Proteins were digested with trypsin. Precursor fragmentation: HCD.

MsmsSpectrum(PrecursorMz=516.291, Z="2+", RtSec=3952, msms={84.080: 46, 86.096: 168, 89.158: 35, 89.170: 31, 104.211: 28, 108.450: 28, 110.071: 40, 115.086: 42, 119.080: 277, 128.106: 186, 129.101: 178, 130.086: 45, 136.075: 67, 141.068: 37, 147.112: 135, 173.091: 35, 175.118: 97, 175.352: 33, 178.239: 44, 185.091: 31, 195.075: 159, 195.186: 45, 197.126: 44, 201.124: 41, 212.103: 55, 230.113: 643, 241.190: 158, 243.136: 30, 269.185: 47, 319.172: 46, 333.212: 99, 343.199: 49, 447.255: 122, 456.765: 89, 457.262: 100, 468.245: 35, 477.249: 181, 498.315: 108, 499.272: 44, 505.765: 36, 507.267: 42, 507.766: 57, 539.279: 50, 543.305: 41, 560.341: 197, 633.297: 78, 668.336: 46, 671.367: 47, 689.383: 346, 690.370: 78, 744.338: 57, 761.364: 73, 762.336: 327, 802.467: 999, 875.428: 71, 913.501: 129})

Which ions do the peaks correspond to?
y1 +K (147.112), y3 +SV (333.212), y4 +N (447.255), y5 +L (560.341), y6 +E (689.383), y7 +L (802.467), b2 +TQ (230.113), b3 +L (343.199), y1-H2O (129.101), y1-NH3 (130.086), y6-H2O (671.367), y8-NH3 (913.501), y8-H2O++ (456.765), b2-H2O (212.103), imm. K-NH3 (84.080), imm. L/I (86.096)

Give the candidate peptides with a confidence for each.
TQLELNSVK [near certain]